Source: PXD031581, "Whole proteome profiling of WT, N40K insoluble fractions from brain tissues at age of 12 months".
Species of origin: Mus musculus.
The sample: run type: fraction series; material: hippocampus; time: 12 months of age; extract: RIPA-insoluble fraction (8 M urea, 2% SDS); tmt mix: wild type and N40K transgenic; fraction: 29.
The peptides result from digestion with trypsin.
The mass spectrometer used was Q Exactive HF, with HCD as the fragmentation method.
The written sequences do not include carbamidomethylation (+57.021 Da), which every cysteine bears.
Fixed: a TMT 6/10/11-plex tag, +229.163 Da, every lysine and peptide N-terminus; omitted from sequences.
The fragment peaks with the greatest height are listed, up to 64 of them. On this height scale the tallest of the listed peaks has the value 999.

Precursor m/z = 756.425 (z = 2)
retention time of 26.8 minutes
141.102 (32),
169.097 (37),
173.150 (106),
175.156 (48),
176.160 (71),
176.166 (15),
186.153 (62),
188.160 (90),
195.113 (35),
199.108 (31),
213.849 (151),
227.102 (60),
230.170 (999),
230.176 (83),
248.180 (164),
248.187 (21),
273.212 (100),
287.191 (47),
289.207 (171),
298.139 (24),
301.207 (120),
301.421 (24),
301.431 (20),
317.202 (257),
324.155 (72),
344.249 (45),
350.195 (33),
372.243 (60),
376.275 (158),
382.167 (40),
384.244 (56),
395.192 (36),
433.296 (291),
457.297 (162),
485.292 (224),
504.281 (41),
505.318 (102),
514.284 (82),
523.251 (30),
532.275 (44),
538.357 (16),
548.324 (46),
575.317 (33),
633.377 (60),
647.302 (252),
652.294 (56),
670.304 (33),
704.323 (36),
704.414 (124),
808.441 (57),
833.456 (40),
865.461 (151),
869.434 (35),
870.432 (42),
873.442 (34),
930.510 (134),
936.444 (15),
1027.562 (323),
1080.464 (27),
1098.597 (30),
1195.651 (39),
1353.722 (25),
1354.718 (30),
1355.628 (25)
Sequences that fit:
* SPAPPEAQEK (prob. 0.99)
Molecular formula: C61[13C]8H112N14[15N]2O21 | Calculated mass: 1510.8397 Da | Cleavages seen: 9 of 9 | Source protein: Cytochrome c oxidase copper chaperone (Cox17, P56394) | Location: 8-17 | Precursor neutral mass: 1510.835 Da | Peptide ends: one end was not made by the enzyme | Residues the ladder does not order: none
What each peak is:
  230.170 cleaved tag
  289.207 a_1
  298.139 internal PEA
  317.202 b_1
  324.155 internal PPE
  376.275 y_1
  395.192 internal APPE
  457.297 a_3
  485.292 b_3
  505.318 y_2
  514.284 y_7^2+
  523.251 internal PPEAQ
  633.377 y_3
  652.294 internal PPEAQE
  704.414 y_4
  808.441 b_6
  833.456 y_5
  930.510 y_6
  1027.562 y_7
  1098.597 y_8
  1195.651 y_9